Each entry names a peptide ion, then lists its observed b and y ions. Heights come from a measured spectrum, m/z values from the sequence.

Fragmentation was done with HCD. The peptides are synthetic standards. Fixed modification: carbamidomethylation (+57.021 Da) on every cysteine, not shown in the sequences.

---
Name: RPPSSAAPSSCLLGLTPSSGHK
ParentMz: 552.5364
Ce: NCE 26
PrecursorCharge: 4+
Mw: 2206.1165
mz: [147.113,276.152,298.661,306.659,334.180,357.182,382.706,428.225,438.246,442.235,498.777,514.264,525.278,537.943,590.633,596.315,606.296,612.310,667.352,678.851,684.346,691.348,713.358,722.367,770.893,806.412,826.442,883.463,996.547]
intensity: [128,37,143,111,262,52,30,22,36,30,27,300,68,22,24,450,35,376,524,76,29,40,177,125,999,79,37,140,55]
annotation: ["y1","y8+++","b6++","y6++","b7++","y7++","b8++","y4","b4","y9++","y10++","y15+++","b5","y16+++","y18+++","b6","b12++","y6","b7","y13++","y21+++","b14++","y7","y14++","y15++","y16++","y8","y9","y10"]

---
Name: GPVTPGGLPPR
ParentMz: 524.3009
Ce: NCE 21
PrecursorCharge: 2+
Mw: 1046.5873
mz: [155.081,175.119,254.150,347.206,355.198,369.224,397.730,452.250,495.790,596.352,679.377,693.404,794.452,893.520]
intensity: [69,20,120,136,592,147,221,17,42,36,81,999,193,34]
annotation: ["b2","y1","b3","y7++","b4","y3","y8++","b5","y10++","y6","b8","y7","y8","y9"]

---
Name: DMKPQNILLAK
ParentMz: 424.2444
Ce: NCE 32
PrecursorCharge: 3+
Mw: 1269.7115
mz: [147.113,218.150,247.075,331.234,375.170,444.318,448.782,512.829,557.402,600.281,671.445,714.324,896.556]
intensity: [999,887,113,614,57,714,111,271,101,116,113,242,177]
annotation: ["y1","y2","b2","y3","b3","y4","y8++","y9++","y5","b5","y6","b6","y8"]

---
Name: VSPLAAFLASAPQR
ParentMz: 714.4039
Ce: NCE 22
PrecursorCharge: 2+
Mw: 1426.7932
mz: [175.119,187.108,284.160,303.178,397.245,400.230,468.282,471.267,539.319,558.299,621.354,629.337,664.870,686.387,742.421,799.471,870.508,889.489,957.540,960.526,1028.578,1031.563,1144.647,1241.700,1253.689]
intensity: [17,21,11,4,38,303,99,216,120,243,999,266,59,108,179,131,139,217,66,197,45,112,18,38,4]
annotation: ["y1","b2","b3","y2","b4","y3","b5","y4","b6","y5","y12++","y6","y13++","b7","y7","b8","b9","y8","b10","y9","b11","y10","y11","y12","b13"]

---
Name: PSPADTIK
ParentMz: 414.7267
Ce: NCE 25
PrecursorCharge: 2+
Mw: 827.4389
mz: [147.113,185.092,322.684,361.245,366.200,468.209,476.271,547.309,644.361,731.393]
intensity: [85,492,376,36,30,43,20,30,999,324]
annotation: ["y1","b2","y6++","y3","y7++","b5","y4","y5","y6","y7"]

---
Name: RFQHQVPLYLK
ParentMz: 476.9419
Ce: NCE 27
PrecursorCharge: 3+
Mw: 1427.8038
mz: [147.113,260.197,285.151,304.177,317.202,349.180,366.736,398.714,423.260,430.766,432.235,447.241,499.295,503.783,536.344,569.294,585.314,633.397,641.856,697.353,732.465,796.421,860.524,1006.558,1169.621]
intensity: [131,61,103,9,140,999,8,443,75,8,126,61,33,280,30,322,156,641,20,65,161,142,45,16,16]
annotation: ["y1","y2","b4++","b2","y5++","b5++","y6++","b6++","y3","y7++","b3","b7++","y8++","b8++","y4","b4","b9++","y5","b10++","b5","y6","b6","y7","b8","b9"]

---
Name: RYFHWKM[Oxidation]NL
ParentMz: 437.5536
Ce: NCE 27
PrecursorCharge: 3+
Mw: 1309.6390
mz: [132.102,246.145,302.653,320.172,354.181,393.180,395.693,422.710,459.740,467.240,496.245,521.275,533.258,590.279,604.299,707.354,790.378,918.473]
intensity: [355,52,440,113,35,95,180,31,432,999,21,157,357,555,875,196,308,176]
annotation: ["y1","y2","b4++","b2","y5++","y3","b5++","y6++","b6++","b3","y7++","y4","b7++","b8++","b4","y5","b5","b6"]

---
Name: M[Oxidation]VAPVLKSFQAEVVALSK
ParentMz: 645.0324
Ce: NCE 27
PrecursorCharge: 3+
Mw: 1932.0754
mz: [147.113,234.145,247.111,318.148,347.229,415.201,418.266,421.744,472.774,495.278,514.269,517.334,546.308,559.307,594.826,616.403,627.353,653.872,659.347,708.881,710.414,745.445,758.416,759.948,793.934,808.475,816.483,842.480,843.993,893.527,944.541,989.549,1091.609,1178.642,1306.737,1419.821]
intensity: [15,42,406,462,24,2,36,7,8,3,12,32,3,6,6,31,22,37,9,8,69,37,6,24,4,999,64,3,590,45,31,4,26,63,19,9]
annotation: ["y1","y2","b2","b3","y3","b4","y4","b8++","y9++","b9++","b5","y5","y10++","b10++","b11++","y6","b6","y12++","b12++","b13++","y13++","y7","b14++","y14++","b15++","y15++","y8","b8","y16++","y17++","y9","b9","y10","y11","y12","y13"]

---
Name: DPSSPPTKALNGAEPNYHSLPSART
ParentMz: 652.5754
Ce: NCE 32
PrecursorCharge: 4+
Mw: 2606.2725
mz: [120.066,213.087,266.148,276.167,300.119,387.151,405.703,434.236,434.735,441.222,497.764,516.267,531.289,573.289,621.815,642.666,644.373,676.348,682.304,686.336,708.699,721.855,731.405,731.862,741.050,750.365,770.061,799.072,807.387,810.399,863.929,868.464,881.436,899.448,963.495,1031.527,1062.545,1145.570,1242.623,1244.614]
intensity: [118,622,52,41,402,150,39,44,303,69,17,152,999,87,901,31,269,25,23,57,184,57,747,36,708,298,90,82,118,24,43,309,61,61,35,68,35,31,121,42]
annotation: ["y1","b2","y5++","y2","b3","b4","b8++","y4","y8++","b9++","b10++","y9++","y5","y10++","y11++","y18+++","y6","y19+++","b7","y12++","y20+++","y13++","y7","b15++","y21+++","y14++","y22+++","y23+++","y15++","b8","y16++","y8","b9","y17++","y18++","y9","y20++","y10","y11","b24++"]

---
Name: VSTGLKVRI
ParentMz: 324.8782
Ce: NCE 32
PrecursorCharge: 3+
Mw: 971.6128
mz: [132.102,187.108,258.187,288.203,314.729,343.240,387.271,393.763,437.279,515.366,628.450,685.472,786.520]
intensity: [9,29,98,110,69,268,445,299,220,929,227,999,50]
annotation: ["y1","b2","y4++","y2","y5++","y6++","y3","y7++","y8++","y4","y5","y6","y7"]